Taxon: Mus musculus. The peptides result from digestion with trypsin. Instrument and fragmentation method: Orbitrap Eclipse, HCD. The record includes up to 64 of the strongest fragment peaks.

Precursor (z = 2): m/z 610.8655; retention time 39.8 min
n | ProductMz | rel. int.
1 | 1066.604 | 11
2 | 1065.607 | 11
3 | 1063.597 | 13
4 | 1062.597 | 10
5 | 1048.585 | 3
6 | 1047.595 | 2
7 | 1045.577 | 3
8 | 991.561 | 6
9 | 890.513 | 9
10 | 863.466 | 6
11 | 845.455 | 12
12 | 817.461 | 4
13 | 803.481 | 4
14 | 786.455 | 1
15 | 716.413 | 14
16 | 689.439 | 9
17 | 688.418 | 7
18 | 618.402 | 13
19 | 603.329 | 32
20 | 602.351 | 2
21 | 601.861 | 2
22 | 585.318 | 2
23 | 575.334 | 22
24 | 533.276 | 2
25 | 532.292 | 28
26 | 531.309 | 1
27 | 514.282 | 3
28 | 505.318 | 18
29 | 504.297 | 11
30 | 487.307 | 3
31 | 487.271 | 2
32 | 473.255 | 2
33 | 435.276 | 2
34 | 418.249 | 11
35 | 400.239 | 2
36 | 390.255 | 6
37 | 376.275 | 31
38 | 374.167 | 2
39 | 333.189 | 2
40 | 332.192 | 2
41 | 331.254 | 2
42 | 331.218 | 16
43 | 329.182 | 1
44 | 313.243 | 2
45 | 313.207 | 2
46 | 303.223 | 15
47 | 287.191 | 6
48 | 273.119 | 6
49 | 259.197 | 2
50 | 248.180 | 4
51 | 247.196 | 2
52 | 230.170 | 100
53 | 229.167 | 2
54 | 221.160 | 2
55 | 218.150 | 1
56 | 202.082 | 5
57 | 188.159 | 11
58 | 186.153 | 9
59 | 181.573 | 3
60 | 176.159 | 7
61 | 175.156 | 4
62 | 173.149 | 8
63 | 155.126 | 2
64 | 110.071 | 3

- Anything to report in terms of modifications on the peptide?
  Yes. What should be reported: a TMT 6/10/11-plex tag on the N-terminus and a TMT 6/10/11-plex tag on K7.

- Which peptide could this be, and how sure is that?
  [+229.1629]-TSNALEK[+229.1629], secure

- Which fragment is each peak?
  376.275 is y1 | 505.318 is y2 | 618.402 is y3 | 689.439 is y4 | 803.481 is y5 | 890.513 is y6 | 331.218 is b1 | 418.249 is b2 | 532.292 is b3 | 603.329 is b4 | 716.413 is b5 | 845.455 is b6 | 487.307 is y2-H2O | 786.455 is y5-NH3 | 400.239 is b2-H2O | 514.282 is b3-H2O | 585.318 is b4-H2O | 303.223 is a1 | 390.255 is a2 | 504.297 is a3 | 575.334 is a4 | 688.418 is a5 | 817.461 is a6 | 601.861 is precursor-H2O++ | 602.351 is precursor-NH3++ | 202.082 is internal SN | 273.119 is internal SNA | 230.170 is cleaved tag